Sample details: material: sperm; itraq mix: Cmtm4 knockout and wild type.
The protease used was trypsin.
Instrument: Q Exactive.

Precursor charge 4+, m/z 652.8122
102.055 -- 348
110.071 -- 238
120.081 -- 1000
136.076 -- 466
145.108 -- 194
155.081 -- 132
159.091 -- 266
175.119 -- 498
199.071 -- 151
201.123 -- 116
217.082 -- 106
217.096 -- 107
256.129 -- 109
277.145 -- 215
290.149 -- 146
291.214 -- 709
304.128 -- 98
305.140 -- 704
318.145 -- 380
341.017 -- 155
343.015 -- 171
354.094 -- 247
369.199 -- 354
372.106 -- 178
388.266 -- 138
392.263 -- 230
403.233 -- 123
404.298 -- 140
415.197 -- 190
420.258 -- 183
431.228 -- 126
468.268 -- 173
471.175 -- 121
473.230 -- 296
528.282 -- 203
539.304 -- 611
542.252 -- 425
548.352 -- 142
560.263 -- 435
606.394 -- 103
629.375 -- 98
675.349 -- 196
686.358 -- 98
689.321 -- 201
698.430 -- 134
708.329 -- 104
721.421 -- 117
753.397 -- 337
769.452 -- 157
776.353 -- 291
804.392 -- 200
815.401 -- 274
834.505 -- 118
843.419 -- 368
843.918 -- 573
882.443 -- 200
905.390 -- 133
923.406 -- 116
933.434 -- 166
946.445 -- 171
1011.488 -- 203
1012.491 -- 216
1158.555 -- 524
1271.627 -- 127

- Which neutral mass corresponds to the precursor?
  2607.220 Da, found by subtracting 1.00728 from the m/z and multiplying the difference by 4.

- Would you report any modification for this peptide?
  Yes, this peptide has an iTRAQ 4-plex tag on the N-terminus and carbamidomethylation on C1.

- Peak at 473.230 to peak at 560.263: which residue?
  With a residue mass of 87.032, serine (S) matches the gap of 87.033.

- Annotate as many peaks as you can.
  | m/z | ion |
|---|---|
| 175.119 | y1 +R |
| 369.199 | y3 +GH |
| 468.268 | y4 +V |
| 539.304 | y5 +A |
| 753.397 | y7 +VD |
| 882.443 | y8 +E |
| 1011.488 | y9 +E |
| 1158.555 | y10 +F |
| 1271.627 | y11 +I |
| 843.419 | y15²⁺ |
| 305.140 | b1 +[iTRAQ4plex]-C[Carbamidomethyl] |
| 473.230 | b3 +PA |
| 560.263 | b4 +S |
| 923.406 | b7 +FSE |
| 542.252 | b4-H2O |
| 689.321 | b5-H2O |
| 776.353 | b6-H2O |
| 905.390 | b7-H2O |
| 277.145 | a1 |
| 155.081 | int PG |
| 199.071 | int SE-H2O |
| 217.082 | int SE |
| 256.129 | int PAS |
| 318.145 | int PGY |
| 415.197 | int PPGY |
| 431.228 | int PGYI |
| 528.282 | int PPGYI |
| 675.349 | int PPGYIF |
| 102.055 | Imm-E |
| 110.071 | Imm-H |
| 120.081 | Imm-F |
| 136.076 | Imm-Y |
| 145.108 | cleaved tag |
| 843.918 | y15²⁺ iso1 |
| 1012.491 | y9 iso1 |

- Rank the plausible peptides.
  [iTRAQ4plex]-C[Carbamidomethyl]PASFSEPPGYIFEEVDAVGHR, very strong

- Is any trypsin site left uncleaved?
  None present.

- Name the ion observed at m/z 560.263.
  That peak, m/z 560.263, is b4: the first 4 residues (CPAS), charge 1+.

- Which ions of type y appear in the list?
  y1, y3, y4, y5, y7, y8, y9, y10, y11 and y15.